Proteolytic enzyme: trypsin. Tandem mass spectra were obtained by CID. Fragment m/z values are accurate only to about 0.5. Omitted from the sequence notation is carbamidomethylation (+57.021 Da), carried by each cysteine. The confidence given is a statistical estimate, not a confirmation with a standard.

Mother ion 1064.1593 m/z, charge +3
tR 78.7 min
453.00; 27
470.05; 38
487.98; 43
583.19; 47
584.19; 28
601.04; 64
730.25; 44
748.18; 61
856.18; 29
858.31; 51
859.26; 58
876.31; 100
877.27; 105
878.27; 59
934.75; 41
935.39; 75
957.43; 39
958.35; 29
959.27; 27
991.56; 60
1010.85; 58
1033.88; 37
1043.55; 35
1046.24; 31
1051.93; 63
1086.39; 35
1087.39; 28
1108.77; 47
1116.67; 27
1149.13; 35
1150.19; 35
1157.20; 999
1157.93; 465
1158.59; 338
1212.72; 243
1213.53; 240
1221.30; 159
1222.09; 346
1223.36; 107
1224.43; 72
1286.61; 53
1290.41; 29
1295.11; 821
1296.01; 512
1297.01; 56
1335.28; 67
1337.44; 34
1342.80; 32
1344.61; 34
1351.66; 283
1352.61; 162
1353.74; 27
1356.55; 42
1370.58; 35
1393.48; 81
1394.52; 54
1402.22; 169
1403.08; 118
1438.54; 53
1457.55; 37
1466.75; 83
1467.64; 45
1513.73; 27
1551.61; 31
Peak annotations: y21++ (1157.20) | y23++ (1295.11) | y24++ (1351.66) | y22-H2O++ (1212.72) | y25++ (1402.22) | y22++ (1221.30) | b7 (876.31) | y26++ (1466.75) | y25-H2O++ or y25-NH3++ (1393.48) | b5 (601.04) | b19++ (1051.93) | b6 (748.18) | b7-NH3 (859.26) | b7-H2O (858.31) | b5-H2O (583.19) | b6-H2O (730.25) | b4 (487.98) | b24++ (1356.55) | b4-H2O (470.05) | y11 (1337.44) | b20++ (1116.67)
Possible identities:
  CPETLFQPSFIGMESAGIHETTYN[Deamidated]SIMK selected as M+1 (prob. 0.80)
  CPETLFQ[Deamidated]PSFIGMESAGIHETTYNSIMK selected as M+1 (prob. 0.05)